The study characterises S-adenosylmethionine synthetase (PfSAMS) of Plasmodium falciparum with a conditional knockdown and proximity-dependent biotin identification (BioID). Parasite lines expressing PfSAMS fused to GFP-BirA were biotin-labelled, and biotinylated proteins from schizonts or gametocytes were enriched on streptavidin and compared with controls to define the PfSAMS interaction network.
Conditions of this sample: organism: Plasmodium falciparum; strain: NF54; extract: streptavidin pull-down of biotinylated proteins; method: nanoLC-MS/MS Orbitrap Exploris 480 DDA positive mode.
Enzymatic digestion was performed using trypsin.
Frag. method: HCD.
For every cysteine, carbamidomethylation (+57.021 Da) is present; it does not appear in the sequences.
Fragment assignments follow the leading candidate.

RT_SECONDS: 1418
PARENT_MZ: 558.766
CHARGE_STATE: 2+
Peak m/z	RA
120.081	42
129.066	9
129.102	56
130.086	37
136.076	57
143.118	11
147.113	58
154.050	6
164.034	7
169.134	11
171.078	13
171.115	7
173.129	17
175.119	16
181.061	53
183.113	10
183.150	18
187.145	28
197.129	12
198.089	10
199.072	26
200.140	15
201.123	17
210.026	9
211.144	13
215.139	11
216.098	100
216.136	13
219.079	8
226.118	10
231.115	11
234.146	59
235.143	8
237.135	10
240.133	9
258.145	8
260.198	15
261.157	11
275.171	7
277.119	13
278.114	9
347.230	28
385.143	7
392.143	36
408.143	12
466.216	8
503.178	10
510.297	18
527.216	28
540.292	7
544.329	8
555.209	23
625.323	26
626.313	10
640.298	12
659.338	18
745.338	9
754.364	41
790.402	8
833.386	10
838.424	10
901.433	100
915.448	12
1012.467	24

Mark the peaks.
147.113 -> y1, 234.146 -> y2, 347.230 -> y3, 510.297 -> y4, 625.323 -> y5, 754.364 -> y6, 901.433 -> y7, 216.098 -> b2, 129.102 -> y1-H2O, 130.086 -> y1-NH3, 216.136 -> y2-H2O, 1012.467 -> y8-NH3, 198.089 -> b2-H2O, 199.072 -> b2-NH3, 173.129 -> int IS-CO, 183.113 -> int IS-H2O, 201.123 -> int IS, 277.119 -> int FE, 392.143 -> int FED, 408.143 -> int EDY, 555.209 -> int FEDY, 120.081 -> F immonium, 136.076 -> Y immonium

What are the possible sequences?
SQFEDYISK (0.99)

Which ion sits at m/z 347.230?
At m/z 347.230: y3, corresponding to the last 3 residues (ISK), charge 1+.